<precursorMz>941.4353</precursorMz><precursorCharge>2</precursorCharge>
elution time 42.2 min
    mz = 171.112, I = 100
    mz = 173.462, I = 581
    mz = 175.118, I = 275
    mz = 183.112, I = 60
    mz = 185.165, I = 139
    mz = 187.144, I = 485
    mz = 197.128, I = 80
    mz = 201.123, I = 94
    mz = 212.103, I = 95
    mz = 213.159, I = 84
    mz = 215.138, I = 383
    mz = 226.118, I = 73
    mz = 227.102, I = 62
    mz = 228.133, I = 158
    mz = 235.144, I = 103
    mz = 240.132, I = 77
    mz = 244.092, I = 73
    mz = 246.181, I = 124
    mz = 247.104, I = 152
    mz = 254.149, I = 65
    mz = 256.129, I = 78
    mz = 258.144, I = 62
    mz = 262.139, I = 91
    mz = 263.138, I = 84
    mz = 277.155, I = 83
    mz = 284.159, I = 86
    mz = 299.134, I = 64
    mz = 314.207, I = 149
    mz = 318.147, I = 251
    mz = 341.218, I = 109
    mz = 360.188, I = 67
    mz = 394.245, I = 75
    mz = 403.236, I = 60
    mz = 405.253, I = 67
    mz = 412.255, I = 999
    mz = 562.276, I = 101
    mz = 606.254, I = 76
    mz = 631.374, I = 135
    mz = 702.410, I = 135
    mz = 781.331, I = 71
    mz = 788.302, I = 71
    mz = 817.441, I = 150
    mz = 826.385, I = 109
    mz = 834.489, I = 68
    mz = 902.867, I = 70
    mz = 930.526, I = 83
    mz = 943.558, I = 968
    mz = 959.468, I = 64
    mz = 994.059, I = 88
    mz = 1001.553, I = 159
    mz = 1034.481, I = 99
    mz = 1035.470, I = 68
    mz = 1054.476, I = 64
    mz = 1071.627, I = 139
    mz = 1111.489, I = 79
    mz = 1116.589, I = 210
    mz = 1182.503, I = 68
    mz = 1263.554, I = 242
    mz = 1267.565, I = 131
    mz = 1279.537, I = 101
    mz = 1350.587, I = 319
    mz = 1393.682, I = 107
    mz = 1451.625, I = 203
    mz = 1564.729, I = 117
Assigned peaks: 175.118 (y1 +R); 562.276 (y5); 1034.481 (y9); 1263.554 (y12 +GGD); 1350.587 (y13 +S); 1451.625 (y14 +T); 1564.729 (y15 +L); 171.112 (b2 +IG); 318.147 (b3 +M[Oxidation]); 254.149 (b3-CH4SO)
Likeliest peptide: IGM[Oxidation]LTSGGDC[Carbamidomethyl]QALNAAMR
Probability: 90%
Mods: oxidation on M3 and carbamidomethylation on C10; Molecular formula: C74H128N24O27S3; Precursor error: +0.9 ppm; Matched intensity: 18%; Order not shown by the fragments: I1-G2, G7-D9, C10-L13, N14-M17

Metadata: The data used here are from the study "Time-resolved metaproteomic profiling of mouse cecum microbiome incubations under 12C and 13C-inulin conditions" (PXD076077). The peptides come from proteins digested with trypsin. Acquired on Orbitrap Fusion with HCD.